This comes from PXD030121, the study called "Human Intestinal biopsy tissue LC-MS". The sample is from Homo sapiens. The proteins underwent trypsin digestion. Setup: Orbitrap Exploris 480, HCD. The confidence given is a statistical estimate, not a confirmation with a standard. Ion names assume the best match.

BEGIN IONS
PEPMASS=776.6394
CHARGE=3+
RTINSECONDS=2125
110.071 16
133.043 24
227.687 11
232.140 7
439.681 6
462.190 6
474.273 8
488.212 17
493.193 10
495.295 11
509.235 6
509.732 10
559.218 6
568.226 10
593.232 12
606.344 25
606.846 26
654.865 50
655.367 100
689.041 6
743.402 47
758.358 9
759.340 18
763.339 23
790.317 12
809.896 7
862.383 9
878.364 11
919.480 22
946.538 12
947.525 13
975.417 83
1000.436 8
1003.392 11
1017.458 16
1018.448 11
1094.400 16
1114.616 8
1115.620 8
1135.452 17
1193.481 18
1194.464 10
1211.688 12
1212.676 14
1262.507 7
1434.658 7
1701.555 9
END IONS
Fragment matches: y2 +GR = 232.140, y4 +DD = 462.190, y5 +M = 593.232, y7 +GL = 763.339, y8 +D = 878.364, y8++ = 439.681, y9 +P = 975.417, y9++ = 488.212, y10 +C(cam) = 1135.452, y10++ = 568.226, b6 = 790.317, b9 +SGC(cam) = 1094.400, y10-H2O++ = 559.218, immonium H = 110.071, immonium C(cam) = 133.043
Likeliest peptide: YHTEC(cam)VSGC(cam)VC(cam)PDGLMDDGR
Assignment confidence: 90%
Mods: carbamidomethylation on C5, carbamidomethylation on C9 and carbamidomethylation on C11
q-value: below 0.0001
Cleavage: one end was not made by the enzyme
Residues the ladder does not order: Y1-V6, S7-C9, G14-L15, G19-R20